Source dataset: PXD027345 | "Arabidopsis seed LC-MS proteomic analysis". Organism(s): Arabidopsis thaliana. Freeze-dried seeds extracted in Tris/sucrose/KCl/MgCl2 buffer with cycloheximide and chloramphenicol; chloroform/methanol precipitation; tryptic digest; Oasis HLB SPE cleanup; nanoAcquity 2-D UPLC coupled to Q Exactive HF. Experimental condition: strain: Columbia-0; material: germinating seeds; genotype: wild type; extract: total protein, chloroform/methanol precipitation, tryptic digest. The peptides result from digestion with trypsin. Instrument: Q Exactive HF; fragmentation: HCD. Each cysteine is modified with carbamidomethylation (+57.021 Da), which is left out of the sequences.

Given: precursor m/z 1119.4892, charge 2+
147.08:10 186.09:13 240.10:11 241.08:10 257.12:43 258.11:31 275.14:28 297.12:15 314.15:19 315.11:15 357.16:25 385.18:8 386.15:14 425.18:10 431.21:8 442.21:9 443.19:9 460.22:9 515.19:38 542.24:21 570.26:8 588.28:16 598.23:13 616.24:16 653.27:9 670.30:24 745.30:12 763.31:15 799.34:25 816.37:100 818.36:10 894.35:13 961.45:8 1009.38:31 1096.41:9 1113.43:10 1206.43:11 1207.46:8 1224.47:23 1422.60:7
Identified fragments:
147.08: y1
257.12: y2-H2O
258.11: y2-NH3
275.14: y2
314.15: int. QGQ
315.11: int. PGC
357.16: int. QPM
385.18: y3-H2O
386.15: int. PGCA
442.21: y4-H2O
443.19: y4-NH3
460.22: y4
515.19: int. PGCAE
542.24: int. PMQGQ
588.28: y5
616.24: int. PGCAET
670.30: int. PMQGQQ
799.34: y7-NH3
816.37: y7
961.45: b9
1422.60: b13
Peptide: VVPGCAETFMDSQPMQGQQQ
Confidence: very likely, 90%
PTMs: only the fixed ones
Precursor error: +3.9 ppm
Share of listed intensity explained: 66%
Termini: one end was not made by the enzyme